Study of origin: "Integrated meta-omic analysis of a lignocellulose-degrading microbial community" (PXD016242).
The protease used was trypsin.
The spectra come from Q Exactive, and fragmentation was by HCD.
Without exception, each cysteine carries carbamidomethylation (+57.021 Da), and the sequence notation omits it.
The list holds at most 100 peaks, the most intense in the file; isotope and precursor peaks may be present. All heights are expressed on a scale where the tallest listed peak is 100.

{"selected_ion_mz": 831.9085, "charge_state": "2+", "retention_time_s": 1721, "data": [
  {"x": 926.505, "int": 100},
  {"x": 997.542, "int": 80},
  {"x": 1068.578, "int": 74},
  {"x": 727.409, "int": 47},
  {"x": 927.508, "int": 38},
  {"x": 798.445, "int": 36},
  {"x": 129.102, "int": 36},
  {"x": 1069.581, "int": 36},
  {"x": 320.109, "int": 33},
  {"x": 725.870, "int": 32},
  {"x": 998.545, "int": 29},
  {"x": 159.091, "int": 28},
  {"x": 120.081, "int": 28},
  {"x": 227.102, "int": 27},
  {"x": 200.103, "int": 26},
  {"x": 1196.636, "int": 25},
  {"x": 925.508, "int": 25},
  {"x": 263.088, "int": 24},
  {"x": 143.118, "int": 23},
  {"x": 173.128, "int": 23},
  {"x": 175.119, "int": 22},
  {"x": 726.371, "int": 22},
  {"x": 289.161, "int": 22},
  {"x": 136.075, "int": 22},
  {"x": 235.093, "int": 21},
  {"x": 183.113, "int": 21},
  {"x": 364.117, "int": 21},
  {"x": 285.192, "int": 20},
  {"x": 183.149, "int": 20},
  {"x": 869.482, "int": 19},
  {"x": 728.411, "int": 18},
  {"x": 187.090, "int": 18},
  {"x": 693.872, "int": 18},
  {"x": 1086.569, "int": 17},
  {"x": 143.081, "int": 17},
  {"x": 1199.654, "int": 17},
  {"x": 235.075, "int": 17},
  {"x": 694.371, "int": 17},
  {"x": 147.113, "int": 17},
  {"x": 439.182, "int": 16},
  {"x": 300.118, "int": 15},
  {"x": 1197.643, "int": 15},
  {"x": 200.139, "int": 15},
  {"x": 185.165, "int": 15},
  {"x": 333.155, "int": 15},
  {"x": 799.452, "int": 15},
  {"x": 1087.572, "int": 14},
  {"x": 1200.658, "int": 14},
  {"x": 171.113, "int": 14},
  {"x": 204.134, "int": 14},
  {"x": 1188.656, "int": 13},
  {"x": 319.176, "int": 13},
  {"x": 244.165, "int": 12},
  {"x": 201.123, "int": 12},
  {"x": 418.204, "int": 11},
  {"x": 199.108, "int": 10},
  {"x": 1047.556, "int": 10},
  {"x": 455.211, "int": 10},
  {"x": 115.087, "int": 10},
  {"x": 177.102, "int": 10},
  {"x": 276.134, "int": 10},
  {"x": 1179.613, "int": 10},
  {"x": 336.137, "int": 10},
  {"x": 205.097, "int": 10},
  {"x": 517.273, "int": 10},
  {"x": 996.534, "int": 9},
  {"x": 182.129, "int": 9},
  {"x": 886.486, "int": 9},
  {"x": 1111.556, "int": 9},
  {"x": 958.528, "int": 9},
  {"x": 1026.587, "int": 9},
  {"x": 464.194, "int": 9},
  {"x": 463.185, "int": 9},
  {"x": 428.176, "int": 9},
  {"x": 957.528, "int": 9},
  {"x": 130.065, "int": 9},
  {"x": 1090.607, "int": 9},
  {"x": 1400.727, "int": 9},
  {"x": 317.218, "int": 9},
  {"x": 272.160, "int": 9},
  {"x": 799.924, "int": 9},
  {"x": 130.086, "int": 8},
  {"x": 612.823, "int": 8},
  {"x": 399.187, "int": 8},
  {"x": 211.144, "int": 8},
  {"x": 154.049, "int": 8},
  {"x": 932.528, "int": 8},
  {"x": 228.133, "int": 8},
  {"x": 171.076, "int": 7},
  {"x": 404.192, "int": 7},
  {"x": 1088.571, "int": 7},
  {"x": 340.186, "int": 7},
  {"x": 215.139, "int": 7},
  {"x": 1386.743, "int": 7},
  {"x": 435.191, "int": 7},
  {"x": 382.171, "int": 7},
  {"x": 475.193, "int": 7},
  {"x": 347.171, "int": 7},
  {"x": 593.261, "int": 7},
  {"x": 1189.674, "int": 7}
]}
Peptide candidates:
1. MMGFQAAGAAPIVENR	confident
Modified residues: none
Calculated monoisotopic mass: 1661.8018 Da
Mass error: +0.4 ppm
Explained intensity: 46%
Bond coverage: 13 of 15
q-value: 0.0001
Protein match: Threonine synthase (thrC, F4LVW5)
Residues: 216-231
Order not shown by the fragments: P11-I12
Annotated peaks:
immonium F	120.081
y1	175.119
int(AAG)	200.103
a2	235.093
b2	263.088
y2	289.161
b3	320.109
int(GFQ)	333.155
int(MGF)	336.137
int(FQA)	347.171
int(GFQA)	404.192
y3	418.204
int(MGFQ)	464.194
y4	517.273
y6	727.409
y6 iso1	728.411
y7	798.445
y7 iso1	799.452
y8	869.482
y9	926.505
y9 iso1	927.508
y10	997.542
y10 iso1	998.545
y11	1068.578
y11 iso1	1069.581
y12-NH3	1179.613
y12	1196.636
y12 iso1	1197.643
y14	1400.727